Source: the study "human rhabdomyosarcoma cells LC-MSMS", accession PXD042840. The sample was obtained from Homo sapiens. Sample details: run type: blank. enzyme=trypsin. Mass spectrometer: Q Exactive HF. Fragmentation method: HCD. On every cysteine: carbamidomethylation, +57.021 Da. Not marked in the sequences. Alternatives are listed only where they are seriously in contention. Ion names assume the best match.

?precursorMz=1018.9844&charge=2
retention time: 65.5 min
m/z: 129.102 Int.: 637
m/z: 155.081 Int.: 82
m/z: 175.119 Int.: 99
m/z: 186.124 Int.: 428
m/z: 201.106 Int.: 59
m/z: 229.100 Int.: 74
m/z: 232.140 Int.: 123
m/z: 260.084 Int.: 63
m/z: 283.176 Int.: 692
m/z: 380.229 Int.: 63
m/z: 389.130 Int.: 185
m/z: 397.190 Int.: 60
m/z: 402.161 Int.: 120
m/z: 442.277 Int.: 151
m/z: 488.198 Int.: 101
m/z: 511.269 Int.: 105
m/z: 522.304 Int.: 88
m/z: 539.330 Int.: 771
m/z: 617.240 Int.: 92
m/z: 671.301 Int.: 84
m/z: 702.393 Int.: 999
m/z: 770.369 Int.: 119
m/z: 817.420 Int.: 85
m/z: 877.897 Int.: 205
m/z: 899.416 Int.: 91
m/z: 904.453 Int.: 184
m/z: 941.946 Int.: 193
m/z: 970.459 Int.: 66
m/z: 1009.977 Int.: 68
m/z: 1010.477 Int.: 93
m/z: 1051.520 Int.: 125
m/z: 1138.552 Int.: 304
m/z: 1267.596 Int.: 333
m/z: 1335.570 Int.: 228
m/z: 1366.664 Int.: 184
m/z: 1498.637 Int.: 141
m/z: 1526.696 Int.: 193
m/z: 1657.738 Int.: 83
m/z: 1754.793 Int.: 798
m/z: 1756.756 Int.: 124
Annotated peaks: {"y(1) +R": 175.119, "y(2) +G": 232.140, "y(4) +PL": 442.277, "y(5) +P": 539.330, "y(6) +Y": 702.393, "y(7) +D": 817.420, "y(8) +S": 904.453, "y(9) +F": 1051.520, "y(10) +S": 1138.552, "y(11) +E": 1267.596, "y(12) +V": 1366.664, "y(13) +C": 1526.696, "y(14) +M": 1657.738, "y(15) +P": 1754.793, "y(15)++": 877.897, "y(16)++ +K": 941.946, "y(17)++ +G": 970.459, "b(2) +PG": 155.081, "b(3) +K": 283.176, "b(4) +P": 380.229, "b(5) +M": 511.269, "b(6) +C": 671.301, "b(7) +V": 770.369, "b(8) +E": 899.416, "b(12)": 1335.570, "b(13) +Y": 1498.637, "y(5)-NH3": 522.304, "precursor-H2O++": 1009.977, "precursor-NH3++": 1010.477, "int. GK": 186.124, "int. PM-CO": 201.106, "int. PM": 229.100, "int. PMC": 389.130, "int. PMCV": 488.198, "int. PMCVE": 617.240}
Proposed peptides:
  PGKPMCVESFSDYPPLGR (prob. 0.99)
Mods: only the fixed ones; Calculated mass: 2035.9496 Da; Share of listed intensity explained: 88%; Cleavages seen: 16 of 17; Measured neutral mass: 2035.954 Da; Termini: one end was not made by the enzyme; Residues whose order the peaks leave open: P15-L16